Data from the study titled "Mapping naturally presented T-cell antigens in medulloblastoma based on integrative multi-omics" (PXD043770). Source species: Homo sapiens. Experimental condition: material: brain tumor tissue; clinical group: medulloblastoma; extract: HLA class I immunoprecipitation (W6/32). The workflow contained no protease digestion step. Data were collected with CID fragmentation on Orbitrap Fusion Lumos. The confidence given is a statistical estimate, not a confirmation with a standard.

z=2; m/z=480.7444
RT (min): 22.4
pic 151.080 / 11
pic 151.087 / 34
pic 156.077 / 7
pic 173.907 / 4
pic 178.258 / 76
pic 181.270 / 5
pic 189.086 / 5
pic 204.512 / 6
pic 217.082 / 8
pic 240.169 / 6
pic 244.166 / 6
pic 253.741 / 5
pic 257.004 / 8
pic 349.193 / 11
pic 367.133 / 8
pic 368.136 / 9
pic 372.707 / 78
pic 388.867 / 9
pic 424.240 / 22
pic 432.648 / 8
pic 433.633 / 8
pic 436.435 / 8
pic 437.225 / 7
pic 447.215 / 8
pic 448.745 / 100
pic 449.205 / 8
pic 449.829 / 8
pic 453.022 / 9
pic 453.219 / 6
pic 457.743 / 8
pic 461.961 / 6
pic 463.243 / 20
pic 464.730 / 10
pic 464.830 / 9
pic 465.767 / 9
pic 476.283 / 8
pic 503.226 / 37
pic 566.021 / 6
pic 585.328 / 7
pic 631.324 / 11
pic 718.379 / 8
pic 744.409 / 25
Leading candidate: SELKIM(+15.99)SH
How sure: confident
Modifications: oxidation on M6 | Theoretical neutral mass: 959.4746 Da | Share of listed intensity explained: 44% | Observed mass: 959.474 Da | Order not fixed by the main ion series: I5-M6
Explained peaks: 156.077 y1 | 189.086 a2 | 217.082 b2 | 372.707 y6^2 | 437.225 y7^2 | 448.745 parent-CH4SO^2 | 503.226 y4 | 631.324 y5 | 718.379 b6 | 744.409 y6